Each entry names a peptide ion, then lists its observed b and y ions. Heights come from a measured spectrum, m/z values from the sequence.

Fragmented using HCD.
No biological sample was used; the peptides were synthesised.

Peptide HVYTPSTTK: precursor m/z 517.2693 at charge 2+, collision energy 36
147.113	37	y1
237.135	82	b2
248.160	29	y2
349.208	22	y3
436.240	5	y4
501.246	24	b4
533.293	100	y5
634.341	17	y6
685.330	4	b6
786.378	5	b7
797.404	44	y7
896.472	21	y8

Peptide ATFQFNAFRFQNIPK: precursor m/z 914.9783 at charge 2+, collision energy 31
147.113	10	y1
244.166	100	y2
320.160	1	b3
357.250	5	y3
448.219	8	b4
471.293	3	y4
542.272	1	b9^2
595.287	3	b5
599.351	1	y5
615.806	2	b10^2
679.836	4	b11^2
691.372	3	y11^2
709.330	2	b6
736.857	10	b12^2
746.420	3	y6
755.402	5	y12^2
780.367	2	b7
793.399	6	b13^2
828.936	6	y13^2
841.926	1	b14^2
879.460	3	y14^2
902.521	4	y7
927.436	1	b8
1049.589	6	y8
1083.537	7	b9
1120.626	5	y9
1230.605	3	b10
1234.669	10	y10
1358.664	5	b11
1381.738	11	y11
1472.707	18	b12
1509.796	3	y12
1585.791	44	b13

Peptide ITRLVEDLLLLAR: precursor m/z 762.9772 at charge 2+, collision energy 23
175.119	30	y1
215.139	3	b2
246.156	7	y2
359.240	6	y3
371.240	25	b3
472.324	5	y4
484.324	3	b4
583.861	11	b10^2
655.911	7	y11^2
675.921	4	b12^2
698.492	100	y6
712.435	22	b6
813.519	22	y7
827.462	80	b7
942.562	6	y8
1041.630	6	y9
1053.630	7	b9
1154.714	14	y10
1166.714	6	b10
1279.798	5	b11

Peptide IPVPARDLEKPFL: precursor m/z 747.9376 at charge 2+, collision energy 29
132.102	1	y1
211.144	33	b2
279.170	14	y2
310.213	16	b3
376.223	83	y3
407.265	1	b4
504.318	11	y4
560.330	10	b10^2
593.335	27	y10^2
608.856	21	b11^2
633.361	1	y5
642.869	6	y11^2
682.390	23	b12^2
691.396	62	y12^2
746.445	3	y6
749.430	6	b7
862.515	3	b8
991.557	18	b9
1017.573	1	y8
1119.652	100	b10
1185.663	45	y10
1284.731	11	y11
1381.784	6	y12